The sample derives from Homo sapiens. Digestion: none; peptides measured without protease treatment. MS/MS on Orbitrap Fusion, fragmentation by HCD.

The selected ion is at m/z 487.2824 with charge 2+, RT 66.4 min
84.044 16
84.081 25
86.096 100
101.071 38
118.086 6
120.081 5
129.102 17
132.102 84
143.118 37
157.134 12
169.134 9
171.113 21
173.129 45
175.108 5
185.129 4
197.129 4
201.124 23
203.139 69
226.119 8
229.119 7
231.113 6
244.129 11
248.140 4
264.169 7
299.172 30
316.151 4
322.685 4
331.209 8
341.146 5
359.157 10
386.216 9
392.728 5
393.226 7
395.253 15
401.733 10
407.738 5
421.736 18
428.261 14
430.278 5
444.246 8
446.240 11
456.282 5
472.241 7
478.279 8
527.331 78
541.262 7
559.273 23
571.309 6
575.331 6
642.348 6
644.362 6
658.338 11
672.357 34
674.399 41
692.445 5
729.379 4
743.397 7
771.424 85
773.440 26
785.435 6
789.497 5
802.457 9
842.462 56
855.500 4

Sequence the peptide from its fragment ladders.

Taking the precursor at m/z 487.2824 with its charge of 2+, we get a neutral mass of 972.550 Da.

y series, read from the C-terminus, starting from water plus a proton (19.018):
y1 132.102: +113.084 = L/I
y2 203.139: +71.037 = A
y? 773.440: +570.301 = a gap that this step does not resolve
MH+ - last y ion: 200.12 = a gap consistent with L/I + S, or T + V

b ions: N-terminus first, starting mass one proton (1.007):
b2 201.124: +200.117 = a gap consistent with L/I + S, or T + V
b3 316.151: +115.027 = D
b4 444.246: +128.095 = K
b5 559.273: +115.027 = D
b6 672.357: +113.084 = L/I
b7 771.424: +99.067 = V
b8 842.462: +71.038 = A
Step from the final b ion to the whole peptide (MH+ - H2O): 113.08 = L/I

So far the sequence reads (200.117 Da)DKDLVAL, with masses in place of the unread parts. L stands for leucine or isoleucine, which have the same mass.

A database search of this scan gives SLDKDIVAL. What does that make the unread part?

200.117: SL, 200.116 by calculation
Whole peptide: calculated 972.549 Da, measured 972.550.

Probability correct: 99%
Peak labels: imm K-NH3 = 84.081, imm L/I = 86.096, y1 = 132.102, a2 = 173.129, y2-H2O = 185.129, b2 = 201.124, y2 = 203.139, int(LD) = 229.119, int(DK) = 244.129, b3 = 316.151, int(DKD) = 359.157, b7++ = 386.216, b8++ = 421.736, b4 = 444.246, int(KDIV) = 456.282, int(LDKD) = 472.241, precursor-H2O++ = 478.279, b5-H2O = 541.262, b5 = 559.273, a6 = 644.362, b6 = 672.357, b7 = 771.424, y7 = 773.440, b8 = 842.462
Probable second peptide in the scan: GLQFPVGRV/2 at m/z 486.79, with y1 = 118.086, b2 = 171.113, b3 = 299.172, y3 = 331.209, y4 = 430.278, b4 = 446.240, y5 = 527.331, y6 = 674.399, y7 = 802.457